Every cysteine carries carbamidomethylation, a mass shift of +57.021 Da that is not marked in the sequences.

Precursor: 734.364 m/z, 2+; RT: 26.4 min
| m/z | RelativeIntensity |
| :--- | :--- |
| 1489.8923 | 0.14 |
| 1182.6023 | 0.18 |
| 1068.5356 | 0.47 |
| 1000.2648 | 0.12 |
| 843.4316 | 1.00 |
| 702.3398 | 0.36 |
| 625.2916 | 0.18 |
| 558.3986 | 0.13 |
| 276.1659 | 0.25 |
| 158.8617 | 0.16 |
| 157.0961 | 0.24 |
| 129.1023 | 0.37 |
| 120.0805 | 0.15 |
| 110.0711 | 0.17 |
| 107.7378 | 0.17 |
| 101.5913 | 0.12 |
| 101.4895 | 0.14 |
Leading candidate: GVENPGAPGGQLDTR
Match confidence: 0.90
PTMs: none; Molecular formula: C60H98N20O23; Calculated monoisotopic mass: 1466.7114 Da; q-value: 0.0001; Protein: SAC domain-containing protein (ASPBRDRAFT_55882, A0A1L9UHU8); Organism: Aspergillus brasiliensis; Precursor neutral mass: 1466.713 Da
Fragment matches: a2 at 129.1023 | b2 at 157.0961 | y2 at 276.1659 | b7 at 625.2916 | y8 at 843.4316 | y11 at 1068.5356 | y12 at 1182.6023

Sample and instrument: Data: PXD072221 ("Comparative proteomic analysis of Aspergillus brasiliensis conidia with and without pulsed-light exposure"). This sample is of Aspergillus brasiliensis CBS 101740 origin. The protein sample was treated with trypsin for digestion. Spectrometer: Q Exactive HF.